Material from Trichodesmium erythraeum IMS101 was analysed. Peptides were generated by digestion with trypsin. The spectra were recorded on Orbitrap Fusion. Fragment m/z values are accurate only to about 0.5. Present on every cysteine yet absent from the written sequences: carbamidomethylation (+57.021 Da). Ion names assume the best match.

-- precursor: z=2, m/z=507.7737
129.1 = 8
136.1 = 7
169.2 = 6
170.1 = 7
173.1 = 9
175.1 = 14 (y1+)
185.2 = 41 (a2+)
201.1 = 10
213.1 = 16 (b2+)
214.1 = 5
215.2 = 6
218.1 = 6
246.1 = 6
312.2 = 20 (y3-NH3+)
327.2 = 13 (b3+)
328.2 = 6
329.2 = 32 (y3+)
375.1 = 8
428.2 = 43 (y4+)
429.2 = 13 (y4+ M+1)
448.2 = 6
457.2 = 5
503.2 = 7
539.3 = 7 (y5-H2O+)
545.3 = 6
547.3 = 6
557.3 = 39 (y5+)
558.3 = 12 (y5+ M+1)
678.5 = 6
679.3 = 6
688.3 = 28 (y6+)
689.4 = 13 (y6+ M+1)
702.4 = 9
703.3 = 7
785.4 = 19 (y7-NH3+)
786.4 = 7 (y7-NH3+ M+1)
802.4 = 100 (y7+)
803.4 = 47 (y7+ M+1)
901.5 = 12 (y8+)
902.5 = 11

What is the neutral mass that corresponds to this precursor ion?
1013.533 Da, which is the difference m/z − 1.00728 multiplied by 2.

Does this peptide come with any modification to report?
No, none.

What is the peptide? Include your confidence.
IVNMEVPGR (prob. 0.99)

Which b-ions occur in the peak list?
b2 and b3.

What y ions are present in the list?
y1, y3, y4, y5, y6, y7 and y8.